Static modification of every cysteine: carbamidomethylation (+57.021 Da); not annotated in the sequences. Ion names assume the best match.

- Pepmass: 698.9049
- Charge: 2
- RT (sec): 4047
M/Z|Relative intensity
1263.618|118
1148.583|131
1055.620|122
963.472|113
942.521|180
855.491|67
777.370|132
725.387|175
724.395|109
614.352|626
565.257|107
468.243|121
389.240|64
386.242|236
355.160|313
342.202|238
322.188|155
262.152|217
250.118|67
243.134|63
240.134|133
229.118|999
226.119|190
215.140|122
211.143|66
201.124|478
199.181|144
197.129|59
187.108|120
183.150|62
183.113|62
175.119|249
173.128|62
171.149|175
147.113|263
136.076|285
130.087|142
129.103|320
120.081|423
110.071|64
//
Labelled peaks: {"y1": 147.11, "y3": 389.24, "y5": 614.35, "y7": 855.49, "y8": 942.52, "b2": 229.12, "b3": 342.20, "y1-18": 129.10, "y1-17": 130.09, "y6-18": 724.40, "y6-17": 725.39, "a2": 201.12, "int EI-28": 215.14, "int QP": 226.12, "int EI": 243.13, "int PQE": 355.16, "int PQEI": 468.24}
Best candidate: VEILSIQPQEIK (confidence 99%)
Modifications: none
Chemical formula: C63H109N15O20
Calculated mass: 1395.7973 Da
Mass error: -1.5 ppm
Intensity explained: 57%
Measured neutral mass: 1395.795 Da

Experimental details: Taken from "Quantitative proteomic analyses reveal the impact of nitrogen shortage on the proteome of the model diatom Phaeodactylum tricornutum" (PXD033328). The sample is from Phaeodactylum tricornutum. The sample: strain: Pt1 CCMP2561; material: cells; time: 7 days. Proteins were proteolysed with trypsin. Run on Q Exactive HF, fragmented with HCD.